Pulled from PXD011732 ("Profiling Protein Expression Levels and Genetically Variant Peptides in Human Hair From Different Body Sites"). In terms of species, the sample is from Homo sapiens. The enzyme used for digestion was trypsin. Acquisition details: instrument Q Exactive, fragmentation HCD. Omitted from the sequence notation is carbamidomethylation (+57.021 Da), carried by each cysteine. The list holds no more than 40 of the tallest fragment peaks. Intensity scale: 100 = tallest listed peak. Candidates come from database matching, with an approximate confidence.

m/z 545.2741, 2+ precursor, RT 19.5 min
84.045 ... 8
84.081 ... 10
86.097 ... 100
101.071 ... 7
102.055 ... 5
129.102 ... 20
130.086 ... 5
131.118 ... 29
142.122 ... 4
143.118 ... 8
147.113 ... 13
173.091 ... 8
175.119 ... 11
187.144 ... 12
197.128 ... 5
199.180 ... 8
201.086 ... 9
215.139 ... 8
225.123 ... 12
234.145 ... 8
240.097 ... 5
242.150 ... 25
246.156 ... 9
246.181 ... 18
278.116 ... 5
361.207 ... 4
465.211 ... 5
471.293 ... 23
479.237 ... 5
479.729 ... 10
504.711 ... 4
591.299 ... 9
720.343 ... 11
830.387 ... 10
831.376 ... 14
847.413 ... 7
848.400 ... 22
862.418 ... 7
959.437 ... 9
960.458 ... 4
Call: LQQETEN(deam)VK
Chance of being right: 0.98
Molecular formula: C45H76N12O19
Monoisotopic mass: 1088.5350 Da
Precursor mass error: -1.2 ppm
Backbone bonds with an ion: 6 of 8
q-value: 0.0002
Organism: Homo sapiens
Measured neutral mass: 1088.534 Da
Residues whose order the peaks leave open: L1-Q2, T5-E6
Explained peaks:
84.045 ... 8 = immonium E-H2O
84.081 ... 10 = immonium K-NH3
86.097 ... 100 = immonium L/I
101.071 ... 7 = immonium Q
102.055 ... 5 = immonium E
129.102 ... 20 = y1-H2O
130.086 ... 5 = y1-NH3
131.118 ... 29 = ?
142.122 ... 4 = ?
143.118 ... 8 = ?
147.113 ... 13 = y1
173.091 ... 8 = ?
175.119 ... 11 = ?
187.144 ... 12 = ?
197.128 ... 5 = ?
199.180 ... 8 = ?
201.086 ... 9 = ?
215.139 ... 8 = ?
225.123 ... 12 = b2-NH3
234.145 ... 8 = ?
240.097 ... 5 = ?
242.150 ... 25 = b2
246.156 ... 9 = ?
246.181 ... 18 = y2
278.116 ... 5 = ?
361.207 ... 4 = y3
465.211 ... 5 = ?
471.293 ... 23 = ?
479.237 ... 5 = ?
479.729 ... 10 = y8-H2O++
504.711 ... 4 = ?
591.299 ... 9 = y5
720.343 ... 11 = y6
830.387 ... 10 = y7-H2O
831.376 ... 14 = y7-NH3
847.413 ... 7 = ?
848.400 ... 22 = y7
862.418 ... 7 = ?
959.437 ... 9 = y8-NH3
960.458 ... 4 = ?